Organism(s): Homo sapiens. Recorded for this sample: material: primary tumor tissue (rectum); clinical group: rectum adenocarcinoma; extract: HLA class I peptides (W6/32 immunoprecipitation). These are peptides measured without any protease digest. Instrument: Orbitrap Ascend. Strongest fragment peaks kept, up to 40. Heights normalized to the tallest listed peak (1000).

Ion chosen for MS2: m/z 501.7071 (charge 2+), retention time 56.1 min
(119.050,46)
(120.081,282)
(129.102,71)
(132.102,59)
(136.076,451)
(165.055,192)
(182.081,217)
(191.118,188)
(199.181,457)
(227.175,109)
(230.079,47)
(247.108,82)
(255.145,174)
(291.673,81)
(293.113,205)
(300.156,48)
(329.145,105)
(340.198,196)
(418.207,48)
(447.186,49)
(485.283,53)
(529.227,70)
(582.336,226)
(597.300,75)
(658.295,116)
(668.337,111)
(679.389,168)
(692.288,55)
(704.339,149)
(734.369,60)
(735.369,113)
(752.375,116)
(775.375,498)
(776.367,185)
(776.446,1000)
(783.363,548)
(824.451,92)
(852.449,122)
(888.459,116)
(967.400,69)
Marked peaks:
182.081,y1
230.079,b2
329.145,b3
529.227,b5
692.288,b6
293.113,y2-H2O
136.076,immonium Y
Candidate peptides:
- NDVEAYEY [99%]
Modifications: none; Elemental formula: C44H59N9O18; Error: +1.8 ppm; Share of listed intensity explained: 16%; Backbone bonds with an ion: 5 of 7; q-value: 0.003; Organism: Homo sapiens; Order taken from the database: N1-D2, E4-A5